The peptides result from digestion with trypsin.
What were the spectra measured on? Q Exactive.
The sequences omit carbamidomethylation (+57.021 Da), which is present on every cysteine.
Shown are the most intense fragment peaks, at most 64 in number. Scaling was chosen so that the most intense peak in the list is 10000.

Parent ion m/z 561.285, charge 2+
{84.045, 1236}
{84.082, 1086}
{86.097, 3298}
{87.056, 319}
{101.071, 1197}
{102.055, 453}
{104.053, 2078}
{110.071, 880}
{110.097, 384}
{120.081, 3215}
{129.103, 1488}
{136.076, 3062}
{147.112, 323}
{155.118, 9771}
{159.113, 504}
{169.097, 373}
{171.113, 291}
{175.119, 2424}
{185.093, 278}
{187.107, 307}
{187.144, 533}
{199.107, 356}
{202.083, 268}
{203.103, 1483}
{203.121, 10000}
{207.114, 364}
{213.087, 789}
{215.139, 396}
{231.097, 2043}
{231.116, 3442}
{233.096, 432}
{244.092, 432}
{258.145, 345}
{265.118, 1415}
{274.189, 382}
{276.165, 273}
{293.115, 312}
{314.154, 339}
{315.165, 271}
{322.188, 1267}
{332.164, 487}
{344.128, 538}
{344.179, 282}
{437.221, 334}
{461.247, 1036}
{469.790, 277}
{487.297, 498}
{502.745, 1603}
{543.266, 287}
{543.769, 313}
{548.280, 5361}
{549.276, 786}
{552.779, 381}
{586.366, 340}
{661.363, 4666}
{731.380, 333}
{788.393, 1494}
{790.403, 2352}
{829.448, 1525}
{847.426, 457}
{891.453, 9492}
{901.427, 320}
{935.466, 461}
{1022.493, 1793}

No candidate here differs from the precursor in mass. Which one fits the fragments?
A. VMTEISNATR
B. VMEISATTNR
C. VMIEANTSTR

(A)
Matched b and y ions per candidate: 10 for A, 4 for B and 5 for C.

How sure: 0.99
What each peak is:
E-H2O immonium	84.045
L/I immonium	86.097
N immonium	87.056
E immonium	102.055
M immonium	104.053
y1+	175.119
int(SN)	202.083
int(TE-CO)	203.103
a2+	203.121
int(TE-H2O)	213.087
int(TE)	231.097
b2+	231.116
int(MT)	233.096
y2+	276.165
b3-H2O+	314.154
int(ISN)	315.165
b3+	332.164
int(TEI)	344.179
y8-H2O++	437.221
y4+	461.247
y9-H2O++	502.745
y5+	548.280
y6+	661.363
y7+	790.403
y8+	891.453
y9+	1022.493